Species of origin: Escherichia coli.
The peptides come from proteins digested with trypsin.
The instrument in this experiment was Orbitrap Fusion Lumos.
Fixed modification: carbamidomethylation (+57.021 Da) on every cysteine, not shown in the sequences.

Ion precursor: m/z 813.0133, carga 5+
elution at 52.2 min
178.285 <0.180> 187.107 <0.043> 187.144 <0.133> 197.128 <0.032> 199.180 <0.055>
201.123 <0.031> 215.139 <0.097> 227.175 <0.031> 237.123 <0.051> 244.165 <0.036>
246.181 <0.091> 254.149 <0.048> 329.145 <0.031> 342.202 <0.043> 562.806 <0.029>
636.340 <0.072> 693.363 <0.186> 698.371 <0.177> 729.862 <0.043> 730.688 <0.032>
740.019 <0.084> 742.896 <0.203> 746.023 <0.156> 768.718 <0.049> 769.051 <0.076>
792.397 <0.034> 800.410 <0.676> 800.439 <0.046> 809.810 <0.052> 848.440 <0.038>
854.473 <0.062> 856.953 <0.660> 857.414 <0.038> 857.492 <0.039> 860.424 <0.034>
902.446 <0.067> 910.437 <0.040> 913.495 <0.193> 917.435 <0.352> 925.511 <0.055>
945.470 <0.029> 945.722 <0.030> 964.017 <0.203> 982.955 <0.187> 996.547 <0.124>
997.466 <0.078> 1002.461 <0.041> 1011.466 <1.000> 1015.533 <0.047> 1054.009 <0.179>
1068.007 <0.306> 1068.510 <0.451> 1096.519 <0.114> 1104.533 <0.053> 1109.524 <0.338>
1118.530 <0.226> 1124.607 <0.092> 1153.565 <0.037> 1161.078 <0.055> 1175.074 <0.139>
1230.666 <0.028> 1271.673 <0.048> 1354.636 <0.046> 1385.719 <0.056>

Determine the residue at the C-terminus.
Lysine, symbol K.

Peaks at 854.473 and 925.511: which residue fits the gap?
The match is alanine (A): gap 71.038, residue mass 71.037.

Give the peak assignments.
y2 +VK (246.181), y6 (698.371), y7 +R (854.473), y8 +A (925.511), y9 +A (996.547), y10 +Q (1124.607), y10++ (562.806), y11 +F (1271.673), y11++ (636.340), y12 +N (1385.719), y12++ (693.363), y13++ +V (742.896), y14++ +D (800.410), y15++ +L (856.953), y16++ +L (913.495), y17++ +T (964.017), b12++ (729.862), b15++ +PYD (917.435), b16++ +M (982.955), b17++ +G (1011.466), b18++ +I (1068.007), b19++ +T (1118.530), b19+++ (746.023), b20++ +L (1175.074), y15-NH3++ (848.440), b17-H2O++ (1002.461), b19-H2O++ (1109.524), int(TI-CO) (187.144), int(TI-H2O) (197.128), int(LL-CO) (199.180), int(TI) (215.139), int(LL) (227.175), int(DVN) (329.145), int(LLD) (342.202), b18++ 13C (1068.510)

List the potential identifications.
SDTQRELEETIRPYDMGITLLDVNFQAARPPEEVK, probability 99%